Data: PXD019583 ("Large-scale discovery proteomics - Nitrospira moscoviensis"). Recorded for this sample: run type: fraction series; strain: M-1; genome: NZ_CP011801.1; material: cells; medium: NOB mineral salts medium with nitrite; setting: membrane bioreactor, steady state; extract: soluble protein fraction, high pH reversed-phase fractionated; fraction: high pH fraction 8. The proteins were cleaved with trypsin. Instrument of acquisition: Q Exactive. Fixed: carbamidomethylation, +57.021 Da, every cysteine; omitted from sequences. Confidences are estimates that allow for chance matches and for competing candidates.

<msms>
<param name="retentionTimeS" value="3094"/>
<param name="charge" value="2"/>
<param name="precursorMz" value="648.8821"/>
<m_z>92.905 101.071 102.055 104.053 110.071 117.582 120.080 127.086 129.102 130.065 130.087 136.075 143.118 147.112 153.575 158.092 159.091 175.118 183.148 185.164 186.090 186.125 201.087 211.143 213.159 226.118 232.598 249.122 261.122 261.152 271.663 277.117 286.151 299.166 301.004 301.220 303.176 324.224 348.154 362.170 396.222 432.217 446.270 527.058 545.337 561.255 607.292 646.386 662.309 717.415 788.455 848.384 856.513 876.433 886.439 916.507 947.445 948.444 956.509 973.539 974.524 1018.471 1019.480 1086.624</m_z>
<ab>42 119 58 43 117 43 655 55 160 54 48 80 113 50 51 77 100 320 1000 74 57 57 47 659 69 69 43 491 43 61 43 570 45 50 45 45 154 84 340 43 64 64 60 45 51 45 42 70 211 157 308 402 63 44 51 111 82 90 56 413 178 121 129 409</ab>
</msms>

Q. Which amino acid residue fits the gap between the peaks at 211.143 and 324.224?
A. The gap amounts to 113.081; the matching residue is leucine or isoleucine (L/I) at residue mass 113.084.

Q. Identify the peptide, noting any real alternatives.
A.
1. PILGQAATVSAIR | confident

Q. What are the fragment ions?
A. a2 at 183.148 | b2 at 211.143 | y10 at 973.539 | y11 at 1086.624 | y1 at 175.118 | y8 at 788.455 | y7 at 717.415 | imm. Q at 101.071 | y9 at 916.507 | b3 at 324.224 | y1-17 at 158.092 | y6 at 646.386 | y4 at 446.270 | y10-17 at 956.509 | y5 at 545.337

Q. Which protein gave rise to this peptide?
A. Putative zinc protease YmxG (ymxG, A0A0K2GIT6), residues 155 to 167.

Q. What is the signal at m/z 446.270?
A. m/z 446.270 corresponds to y4, i.e. the last 4 residues (SAIR), charge 1+.

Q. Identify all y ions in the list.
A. y1, y4, y5, y6, y7, y8, y9, y10 and y11.

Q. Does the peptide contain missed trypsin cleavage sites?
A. No site was missed.